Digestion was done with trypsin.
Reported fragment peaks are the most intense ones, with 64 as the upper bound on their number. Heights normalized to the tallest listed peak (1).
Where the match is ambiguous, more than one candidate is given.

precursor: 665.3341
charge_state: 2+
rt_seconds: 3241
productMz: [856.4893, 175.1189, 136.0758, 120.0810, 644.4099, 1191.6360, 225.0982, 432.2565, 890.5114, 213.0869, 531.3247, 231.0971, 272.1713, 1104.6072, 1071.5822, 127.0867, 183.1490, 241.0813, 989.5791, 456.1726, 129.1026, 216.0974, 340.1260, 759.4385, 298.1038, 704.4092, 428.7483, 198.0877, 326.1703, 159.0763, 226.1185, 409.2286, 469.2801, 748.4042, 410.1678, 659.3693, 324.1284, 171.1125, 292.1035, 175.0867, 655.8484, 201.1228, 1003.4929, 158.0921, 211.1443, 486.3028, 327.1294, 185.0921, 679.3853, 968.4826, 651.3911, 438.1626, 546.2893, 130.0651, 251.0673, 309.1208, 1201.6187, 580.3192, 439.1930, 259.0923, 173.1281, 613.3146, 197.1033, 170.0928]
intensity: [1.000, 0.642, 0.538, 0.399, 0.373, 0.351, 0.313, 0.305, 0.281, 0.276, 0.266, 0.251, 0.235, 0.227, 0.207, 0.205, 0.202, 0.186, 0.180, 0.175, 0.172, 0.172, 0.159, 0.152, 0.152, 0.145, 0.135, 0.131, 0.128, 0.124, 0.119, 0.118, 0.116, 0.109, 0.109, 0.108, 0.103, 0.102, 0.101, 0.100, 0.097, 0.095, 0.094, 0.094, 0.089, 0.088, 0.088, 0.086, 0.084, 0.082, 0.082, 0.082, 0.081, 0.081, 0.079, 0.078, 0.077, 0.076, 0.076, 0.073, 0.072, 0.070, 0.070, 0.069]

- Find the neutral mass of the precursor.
  1328.654 Da [(m/z − 1.00728) × 2].

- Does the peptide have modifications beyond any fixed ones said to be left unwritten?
  No.

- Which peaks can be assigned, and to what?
  158.0921	y1-NH3
175.1189	y1
198.0877	internal GGT-H2O
216.0974	internal GGT
231.0971	a2
241.0813	b2-H2O
259.0923	b2
298.1038	b3-H2O
326.1703	internal PDI
428.7483	y8++
432.2565	y4
456.1726	b5-H2O
531.3247	y5
644.4099	y6
759.4385	y7
856.4893	y8
1071.5822	y11

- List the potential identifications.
  1. EEGGTPDIVGSIR [99%]

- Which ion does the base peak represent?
  Peak at m/z 856.4893, assigned y8: the last 8 residues (PDIVGSIR), charge 1+.

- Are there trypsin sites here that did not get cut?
  None.

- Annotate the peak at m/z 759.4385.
  That peak, m/z 759.4385, is y7: the last 7 residues (DIVGSIR), charge 1+.